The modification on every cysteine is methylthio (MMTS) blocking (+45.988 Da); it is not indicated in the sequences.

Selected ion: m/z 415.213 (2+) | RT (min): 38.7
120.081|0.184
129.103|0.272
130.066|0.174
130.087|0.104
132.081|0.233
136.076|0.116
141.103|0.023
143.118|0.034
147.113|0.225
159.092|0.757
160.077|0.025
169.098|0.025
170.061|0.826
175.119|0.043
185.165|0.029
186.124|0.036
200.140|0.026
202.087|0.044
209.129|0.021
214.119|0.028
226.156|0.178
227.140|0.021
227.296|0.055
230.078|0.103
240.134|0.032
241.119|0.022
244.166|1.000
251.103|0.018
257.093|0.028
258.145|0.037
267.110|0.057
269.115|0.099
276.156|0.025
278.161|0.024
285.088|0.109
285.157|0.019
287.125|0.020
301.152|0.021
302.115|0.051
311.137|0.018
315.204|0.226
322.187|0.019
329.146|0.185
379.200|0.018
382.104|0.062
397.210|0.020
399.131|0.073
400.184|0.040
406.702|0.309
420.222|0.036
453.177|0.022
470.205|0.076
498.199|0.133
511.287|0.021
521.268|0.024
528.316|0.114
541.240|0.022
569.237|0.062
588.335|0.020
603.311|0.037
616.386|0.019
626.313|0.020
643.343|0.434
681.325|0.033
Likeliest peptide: WDNVAPK - 99%
Molecular formula: C38H56N10O11
Residues the ladder does not order: N3-V4
Fragment annotation:
m/z 147.113: y1 +K
m/z 244.166: y2 +P
m/z 315.204: y3 +A
m/z 528.316: y5 +NV
m/z 643.343: y6 +D
m/z 302.115: b2 +WD
m/z 129.103: y1-H2O
m/z 130.087: y1-NH3
m/z 226.156: y2-H2O
m/z 227.140: y2-NH3
m/z 511.287: y5-NH3
m/z 626.313: y6-NH3
m/z 399.131: b3-NH3
m/z 498.199: b4-NH3
m/z 569.237: b5-NH3
m/z 406.702: precursor-NH3^2
m/z 141.103: int(AP-CO)
m/z 169.098: int(AP)
m/z 186.124: int(NV-CO)
m/z 214.119: int(NV)
m/z 230.078: int(DN)
m/z 285.157: int(NVA)
m/z 329.146: int(DNV)
m/z 400.184: int(DNVA)
m/z 159.092: imm(W)

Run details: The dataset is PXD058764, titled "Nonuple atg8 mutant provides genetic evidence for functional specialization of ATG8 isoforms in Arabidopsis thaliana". The biological material was derived from Arabidopsis thaliana. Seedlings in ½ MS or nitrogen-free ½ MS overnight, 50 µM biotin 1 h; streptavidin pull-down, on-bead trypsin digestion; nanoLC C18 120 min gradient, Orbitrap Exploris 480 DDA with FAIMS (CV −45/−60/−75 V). The sample: strain: Col-0; material: seedlings, 7-day-old; extract: streptavidin pull-down of biotinylated proteins, on-bead trypsin digest. Digested with trypsin. Instrument used: Orbitrap Exploris 480. Fragmentation used: HCD.